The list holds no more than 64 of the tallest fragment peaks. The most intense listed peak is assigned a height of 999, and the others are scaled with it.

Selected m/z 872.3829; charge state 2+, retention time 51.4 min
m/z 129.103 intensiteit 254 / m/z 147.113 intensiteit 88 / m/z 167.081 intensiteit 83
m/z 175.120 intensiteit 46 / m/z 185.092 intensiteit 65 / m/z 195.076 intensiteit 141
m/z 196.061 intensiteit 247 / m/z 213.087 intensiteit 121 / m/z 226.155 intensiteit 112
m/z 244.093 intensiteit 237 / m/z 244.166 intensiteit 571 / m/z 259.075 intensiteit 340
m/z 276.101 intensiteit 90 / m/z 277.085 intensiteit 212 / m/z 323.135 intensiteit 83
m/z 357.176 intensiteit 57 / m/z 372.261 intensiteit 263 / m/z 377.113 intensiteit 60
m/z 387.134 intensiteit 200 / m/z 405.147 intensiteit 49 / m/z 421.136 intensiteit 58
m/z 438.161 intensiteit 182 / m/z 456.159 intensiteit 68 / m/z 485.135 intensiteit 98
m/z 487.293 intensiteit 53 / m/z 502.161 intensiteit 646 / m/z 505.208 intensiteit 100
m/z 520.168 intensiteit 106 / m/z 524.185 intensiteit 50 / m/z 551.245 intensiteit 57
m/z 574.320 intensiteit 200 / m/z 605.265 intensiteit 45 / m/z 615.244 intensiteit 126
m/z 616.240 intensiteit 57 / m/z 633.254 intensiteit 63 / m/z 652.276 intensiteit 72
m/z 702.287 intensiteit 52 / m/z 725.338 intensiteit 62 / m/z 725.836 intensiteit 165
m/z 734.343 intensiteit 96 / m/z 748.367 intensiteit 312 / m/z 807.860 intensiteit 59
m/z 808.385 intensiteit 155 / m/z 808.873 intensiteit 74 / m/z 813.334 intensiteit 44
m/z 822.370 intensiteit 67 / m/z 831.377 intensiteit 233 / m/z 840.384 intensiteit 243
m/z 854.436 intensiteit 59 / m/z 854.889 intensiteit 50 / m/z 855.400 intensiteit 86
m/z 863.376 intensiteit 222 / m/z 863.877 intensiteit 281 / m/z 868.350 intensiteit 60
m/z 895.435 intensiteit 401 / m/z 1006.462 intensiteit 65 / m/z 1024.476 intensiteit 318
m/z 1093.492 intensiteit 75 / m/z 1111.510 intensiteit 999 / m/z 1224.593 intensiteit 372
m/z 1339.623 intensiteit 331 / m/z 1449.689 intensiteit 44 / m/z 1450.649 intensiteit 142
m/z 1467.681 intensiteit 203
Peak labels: y1 +K (147.113), y2 +P (244.166), y3 +K (372.261), y4 +D (487.293), y5 +S (574.320), y6 +C[Propionamide] (748.367), y7 +F (895.435), y8 +E (1024.476), y9 +S (1111.510), y10 +L (1224.593), y11 +D (1339.623), y12 +Q (1467.681), y12(2+) (734.343), y13(2+) +M[Oxidation] (807.860), b2 +EM[Oxidation] (277.085), b3 +Q (405.147), b4 +D (520.168), b5 +L (633.254), y1-H2O (129.103), y2-H2O (226.155), y8-H2O (1006.462), y9-H2O (1093.492), y12-NH3 (1450.649), y12-H2O(2+) (725.338), y12-NH3(2+) (725.836), b2-CH4SO (213.087), b2-H2O (259.075), b3-H2O (387.134), b4-H2O (502.161), b5-H2O (615.244), a5 (605.265), precursor-CH4SO(2+) (840.384), precursor-H2O(2+) (863.376), precursor-NH3(2+) (863.877), int. QD (244.093), int. M[Oxidation]Q (276.101), int. QDL (357.176), int. C[Propionamide]SD (377.113), int. C[Propionamide]SDK (505.208), int. FC[Propionamide]SD (524.185)
Match: EM[Oxidation]QDLSEFC[Propionamide]SDKPK (high)
PTMs: oxidation on M2 and propionamide on C9
Formula: C72H114N18O28S2
Calculated monoisotopic mass: 1742.7491 Da
Precursor error: +1.2 ppm
Matched intensity: 79%
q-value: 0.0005
From protein: PAT complex subunit CCDC47 (CCDC47, Q96A33)
Position in protein: 275-288
Stretches of unproven order: none

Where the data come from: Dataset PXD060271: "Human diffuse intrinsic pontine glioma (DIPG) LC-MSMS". The origin of the sample is Homo sapiens. Enzyme used for proteolysis: trypsin. The spectra come from Q Exactive HF, and fragmentation was by HCD.